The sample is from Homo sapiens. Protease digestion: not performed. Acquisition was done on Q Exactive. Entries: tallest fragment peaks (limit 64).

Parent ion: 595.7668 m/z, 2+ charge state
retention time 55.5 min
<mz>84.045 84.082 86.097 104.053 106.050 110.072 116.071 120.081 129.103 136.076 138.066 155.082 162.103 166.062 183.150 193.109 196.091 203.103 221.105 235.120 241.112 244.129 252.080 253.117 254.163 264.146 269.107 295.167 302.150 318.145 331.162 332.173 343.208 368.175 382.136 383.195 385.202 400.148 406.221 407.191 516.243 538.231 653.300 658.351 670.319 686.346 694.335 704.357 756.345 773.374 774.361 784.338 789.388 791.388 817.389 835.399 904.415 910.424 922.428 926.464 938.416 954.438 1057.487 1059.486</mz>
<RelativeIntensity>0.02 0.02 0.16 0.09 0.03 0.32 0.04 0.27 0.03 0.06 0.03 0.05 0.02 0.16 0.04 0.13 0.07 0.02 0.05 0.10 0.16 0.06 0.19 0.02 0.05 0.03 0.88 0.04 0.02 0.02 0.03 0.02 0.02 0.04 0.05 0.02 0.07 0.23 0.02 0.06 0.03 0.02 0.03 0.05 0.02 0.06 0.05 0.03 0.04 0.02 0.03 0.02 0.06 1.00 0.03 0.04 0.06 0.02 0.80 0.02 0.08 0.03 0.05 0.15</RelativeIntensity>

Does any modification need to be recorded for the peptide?
Nope.

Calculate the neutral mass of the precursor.
1189.519 Da, which is the difference m/z − 1.00728 multiplied by 2.

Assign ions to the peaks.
{"immonium M": 104.053, "y1": 106.050, "immonium H": 110.072, "immonium F": 120.081, "PG internal": 155.082, "a2": 241.112, "y2": 253.117, "PR internal": 254.163, "b2": 269.107, "PGF internal": 302.150, "b5-H2O++": 318.145, "b3-H2O": 382.136, "MPR internal": 385.202, "b3": 400.148, "y4": 407.191, "MPRM internal": 516.243, "y5": 538.231, "b5": 653.300, "PRMPGF internal": 686.346, "y6": 694.335, "a6": 756.345, "y7-H2O": 773.374, "y7-NH3": 774.361, "b6": 784.338, "y7": 791.388, "y8-H2O": 904.415, "a8": 910.424, "y8": 922.428, "b8": 938.416, "y9": 1059.486}

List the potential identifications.
MHMPRMPGFS
Confidence: 99%

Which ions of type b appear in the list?
b2, b3, b5, b6 and b8.

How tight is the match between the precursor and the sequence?
Expected m/z 595.7670; deviation -0.4 ppm.

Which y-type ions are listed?
y1, y2, y4, y5, y6, y7, y8 and y9.